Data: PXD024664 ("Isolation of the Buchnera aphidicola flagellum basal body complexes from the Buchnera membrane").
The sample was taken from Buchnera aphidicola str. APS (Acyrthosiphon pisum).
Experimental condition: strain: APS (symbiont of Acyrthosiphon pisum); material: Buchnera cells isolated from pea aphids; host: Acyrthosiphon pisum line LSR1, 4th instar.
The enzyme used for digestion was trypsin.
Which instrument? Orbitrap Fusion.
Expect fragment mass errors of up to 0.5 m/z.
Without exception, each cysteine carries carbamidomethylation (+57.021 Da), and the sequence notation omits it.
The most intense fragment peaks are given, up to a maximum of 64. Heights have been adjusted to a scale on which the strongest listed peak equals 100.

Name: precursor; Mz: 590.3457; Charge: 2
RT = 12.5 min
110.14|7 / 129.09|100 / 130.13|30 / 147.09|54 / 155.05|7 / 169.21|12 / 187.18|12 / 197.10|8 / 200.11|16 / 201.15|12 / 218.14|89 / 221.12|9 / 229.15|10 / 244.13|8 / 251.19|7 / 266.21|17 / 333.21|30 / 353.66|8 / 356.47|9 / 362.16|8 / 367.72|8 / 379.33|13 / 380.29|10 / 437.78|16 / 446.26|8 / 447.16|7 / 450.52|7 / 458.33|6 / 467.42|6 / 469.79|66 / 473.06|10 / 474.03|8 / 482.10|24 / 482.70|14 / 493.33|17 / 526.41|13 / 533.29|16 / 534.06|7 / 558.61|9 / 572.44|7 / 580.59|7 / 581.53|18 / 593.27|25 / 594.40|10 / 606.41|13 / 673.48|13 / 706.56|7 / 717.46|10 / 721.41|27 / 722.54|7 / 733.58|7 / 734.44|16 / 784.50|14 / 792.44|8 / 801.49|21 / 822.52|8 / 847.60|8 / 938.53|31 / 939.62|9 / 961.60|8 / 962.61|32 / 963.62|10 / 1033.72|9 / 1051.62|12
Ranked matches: {"KIHQNIIDAK": "99%"}
Explained intensity: 57%
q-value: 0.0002
Protein: ATP synthase subunit b (atpF, P57120)
Location: 60-69
Order not shown by the fragments: N5-I6
Explained peaks:
mz,ion
110.14,Imm-H
129.09,y1-H2O
147.09,y1
200.11,y2-H2O
218.14,y2
333.21,y3
362.16,b3-NH3
367.72,b6(2+)
379.33,b3
446.26,y4
469.79,y8(2+)
526.41,y9(2+)
581.53,parent-H2O(2+)
673.48,y6
706.56,a6
717.46,b6-NH3
734.44,b6
801.49,y7
847.60,b7
938.53,y8
939.62,y8 13C
962.61,b8
963.62,b8 13C
1051.62,y9